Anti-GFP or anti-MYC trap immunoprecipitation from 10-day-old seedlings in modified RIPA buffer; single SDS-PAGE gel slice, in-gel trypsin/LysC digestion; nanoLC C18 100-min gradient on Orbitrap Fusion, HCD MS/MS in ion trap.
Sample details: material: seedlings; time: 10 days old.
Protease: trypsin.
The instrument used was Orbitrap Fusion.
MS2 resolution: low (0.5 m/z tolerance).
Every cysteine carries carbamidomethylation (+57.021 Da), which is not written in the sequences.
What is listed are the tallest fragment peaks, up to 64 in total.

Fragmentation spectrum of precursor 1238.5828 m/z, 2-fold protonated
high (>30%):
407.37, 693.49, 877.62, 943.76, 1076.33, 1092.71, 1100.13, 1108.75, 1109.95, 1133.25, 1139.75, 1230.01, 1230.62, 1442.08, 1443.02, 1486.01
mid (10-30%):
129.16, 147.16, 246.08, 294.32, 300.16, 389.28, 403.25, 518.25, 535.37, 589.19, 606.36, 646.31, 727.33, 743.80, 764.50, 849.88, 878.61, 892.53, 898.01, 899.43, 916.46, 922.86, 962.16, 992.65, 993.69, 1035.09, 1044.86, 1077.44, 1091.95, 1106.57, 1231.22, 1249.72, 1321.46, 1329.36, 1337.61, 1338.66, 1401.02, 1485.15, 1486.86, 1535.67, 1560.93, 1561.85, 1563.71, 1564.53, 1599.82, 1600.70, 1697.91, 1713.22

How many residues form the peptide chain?
Length: 21 residues.

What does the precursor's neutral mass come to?
With 1.00728 as the proton mass, (m/z − 1.00728) × 2 = 2475.151 Da.

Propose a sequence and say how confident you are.
FLQSDSTHCFNFDLASAQLFK
Reliability: very strong, 99%

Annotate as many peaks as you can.
147.16 [y1] | 294.32 [y2] | 407.37 [y3] | 535.37 [y4] | 606.36 [y5] | 693.49 [y6] | 764.50 [y7] | 877.62 [y8] | 992.65 [y9] | 1139.75 [y10] | 1560.93 [y13] | 1697.91 [y14] | 943.76 [y16(2+)] | 1044.86 [y18(2+)] | 1108.75 [y19(2+)] | 389.28 [b3] | 916.46 [b8] | 1337.61 [b11] | 1599.82 [b13] | 892.53 [b15(2+)] | 129.16 [y1-H2O] | 899.43 [b8-NH3] | 1230.01 [precursor-H2O(2+)] | 1600.70 [b13 M+1]

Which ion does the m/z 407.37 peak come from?
Ion: y3. m/z: 407.37. Corresponds to the last 3 residues (LFK), charge 1+.

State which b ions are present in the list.
b3, b8, b11, b13 and b15.

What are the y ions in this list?
y1, y2, y3, y4, y5, y6, y7, y8, y9, y10, y13, y14, y16, y18 and y19.

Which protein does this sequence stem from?
Probable histone-arginine methyltransferase 1.3 (PRMT13, Q84W92), residues 48 to 68; it is shared, with other genes numbering 2.